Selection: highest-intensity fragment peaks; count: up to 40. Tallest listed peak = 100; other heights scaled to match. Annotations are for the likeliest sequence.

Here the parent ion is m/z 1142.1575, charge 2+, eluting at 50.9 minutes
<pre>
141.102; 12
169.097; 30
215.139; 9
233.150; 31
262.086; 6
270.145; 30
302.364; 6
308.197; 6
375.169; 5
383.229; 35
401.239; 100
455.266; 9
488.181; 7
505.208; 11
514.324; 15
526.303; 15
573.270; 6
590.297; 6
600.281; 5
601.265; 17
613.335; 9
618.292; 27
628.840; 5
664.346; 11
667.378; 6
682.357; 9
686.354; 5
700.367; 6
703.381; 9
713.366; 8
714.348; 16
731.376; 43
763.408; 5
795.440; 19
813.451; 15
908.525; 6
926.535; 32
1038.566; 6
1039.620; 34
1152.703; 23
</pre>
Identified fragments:
- 233.150: y2 +TL
- 401.239: y4 +PA
- 514.324: y5 +L
- 375.169: b3 +INM[+15.9949]
- 618.292: b6 +SGV
- 731.376: b7 +I
- 1038.566: b10 +PPI
- 215.139: y2-H2O
- 383.229: y4-H2O
- 600.281: b6-H2O
- 601.265: b6-NH3
- 667.378: b7-CH4SO
- 713.366: b7-H2O
- 714.348: b7-NH3
- 590.297: a6
- 703.381: a7
- 141.102: PA-CO internal
- 169.097: PA internal
- 262.086: NM[+15.9949] internal
- 270.145: PAT internal
- 308.197: IPP internal
- 455.266: PPIF internal
- 526.303: PPIFA internal
- 613.335: PPIFAS internal
First choice: INM[+15.9949]SGVIPPIFASSIILLPATL (confidence 0.90)
Modifications: oxidation on M3; Monoisotopic mass: 2282.2960 Da; Error: +2.0 ppm; Matched intensity: 70%; Backbone bonds with an ion: 7 of 21; Protein match: Protein translocase subunit SecY (secY, A0A2S6FBB3); Peptide ends: one end was not made by the enzyme; Order taken from the database: I1-M3, S4-V6, P8-I10, F11-L17, P19-A20, T21-L22

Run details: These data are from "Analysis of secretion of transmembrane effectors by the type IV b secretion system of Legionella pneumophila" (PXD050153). The sample is from Legionella pneumophila. enzyme=trypsin. Mass spectrometer Q Exactive, fragmentation HCD.